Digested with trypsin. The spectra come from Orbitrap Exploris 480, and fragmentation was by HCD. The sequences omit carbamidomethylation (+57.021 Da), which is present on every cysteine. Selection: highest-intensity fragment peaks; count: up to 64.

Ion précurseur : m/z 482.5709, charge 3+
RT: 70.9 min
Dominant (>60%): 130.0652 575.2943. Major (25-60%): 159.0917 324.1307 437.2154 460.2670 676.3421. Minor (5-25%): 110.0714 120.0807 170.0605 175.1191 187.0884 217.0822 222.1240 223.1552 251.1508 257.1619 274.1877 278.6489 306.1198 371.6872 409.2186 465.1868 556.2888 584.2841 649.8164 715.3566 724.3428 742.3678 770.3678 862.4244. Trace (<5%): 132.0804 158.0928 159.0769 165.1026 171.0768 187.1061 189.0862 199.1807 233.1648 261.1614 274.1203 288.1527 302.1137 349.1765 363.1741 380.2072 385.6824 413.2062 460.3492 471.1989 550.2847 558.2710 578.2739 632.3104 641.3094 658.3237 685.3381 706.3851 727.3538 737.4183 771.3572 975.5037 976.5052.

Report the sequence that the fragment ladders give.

Since the precursor at m/z 482.5709 has charge 3+, its neutral mass is 1444.691 Da.

y series, C-terminal residue first, counted from water plus a proton (19.018):
y1 175.1191: +156.1013 = R
y2 274.1877: +99.0686 = V
y3 460.2670: +186.0793 = W
y4 575.2943: +115.0273 = D
y5 676.3421: +101.0478 = T
y6 862.4244: +186.0823 = W
What is left from the last y ion to MH+: 583.27 = a gap (residues unknown)

From the N-terminus, the b series, with one proton (1.007) as its origin:
b 324.1307: +323.1234 = a gap that could be H + W
b 437.2154: +113.0847 = L/I
b 584.2841: +147.0687 = F
b 770.3678: +186.0837 = W

Result: <323.1234>LFWTDWVR, incomplete where a mass is shown. Read L as L or I.

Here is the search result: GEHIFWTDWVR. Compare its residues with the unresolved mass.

323.1234: GEH, 323.123 by calculation
Its calculated mass is 1444.689 Da, and the precursor gives 1444.691.

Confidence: 99%
What each peak is:
110.0714: imm. H
120.0807: imm. F
158.0928: y1-NH3+
159.0769: a2+
159.0917: imm. W
175.1191: y1+
189.0862: int TD-CO
217.0822: int TD
222.1240: y3-NH3++
223.1552: int HI-CO
233.1648: int IF-CO
251.1508: int HI
257.1619: y2-NH3+
261.1614: int IF
274.1203: int DW-CO
274.1877: y2+
288.1527: y4++
302.1137: int DW
306.1198: b3-H2O+
324.1307: b3+
385.6824: b6++
409.2186: a4+
437.2154: b4+
460.2670: y3+
556.2888: a5+
558.2710: y4-NH3+
575.2943: y4+
584.2841: b5+
676.3421: y5+
742.3678: a6+
770.3678: b6+
862.4244: y6+